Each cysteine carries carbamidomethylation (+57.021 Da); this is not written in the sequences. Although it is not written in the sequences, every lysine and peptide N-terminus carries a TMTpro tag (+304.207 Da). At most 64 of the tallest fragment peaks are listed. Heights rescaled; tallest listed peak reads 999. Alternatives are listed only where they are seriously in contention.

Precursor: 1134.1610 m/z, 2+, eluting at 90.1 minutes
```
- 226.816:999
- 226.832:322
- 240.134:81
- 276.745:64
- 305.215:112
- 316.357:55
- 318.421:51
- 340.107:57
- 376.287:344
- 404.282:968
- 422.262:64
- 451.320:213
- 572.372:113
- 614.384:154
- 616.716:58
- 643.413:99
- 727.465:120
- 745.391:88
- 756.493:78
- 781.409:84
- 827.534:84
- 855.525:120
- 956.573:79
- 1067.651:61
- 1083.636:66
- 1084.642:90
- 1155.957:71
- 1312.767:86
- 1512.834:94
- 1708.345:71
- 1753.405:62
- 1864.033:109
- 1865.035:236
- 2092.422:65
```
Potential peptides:
1. VPAALAELDLDQLYK - confident
Modified residues: only the fixed ones; Elemental formula: C92[13C]14H173N19[15N]4O30; Backbone bonds with an ion: 11 of 14; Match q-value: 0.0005; Order taken from the database: P2-A3, L8-D9, L10-D11
Annotated peaks: 240.134: internal PAA, 305.215: tag ion, 376.287: a1, 404.282: b1, 451.320: y1, 572.372: b3, 614.384: y2, 643.413: b4, 727.465: y3, 756.493: b5, 827.534: b6, 855.525: y4, 956.573: b7, 1083.636: y6, 1864.033: y14, 1865.035: y14 iso1

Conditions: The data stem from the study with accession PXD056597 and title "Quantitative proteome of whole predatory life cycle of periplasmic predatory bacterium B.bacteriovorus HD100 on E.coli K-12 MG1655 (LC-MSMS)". The sample comes from Bdellovibrio bacteriovorus HD100. Sample details: strain: HD100 and K-12 MG1655; material: cell pellet; genotype: wild type; medium: Ca/HEPES buffer. Protease: trypsin. Acquired on Orbitrap Fusion Lumos.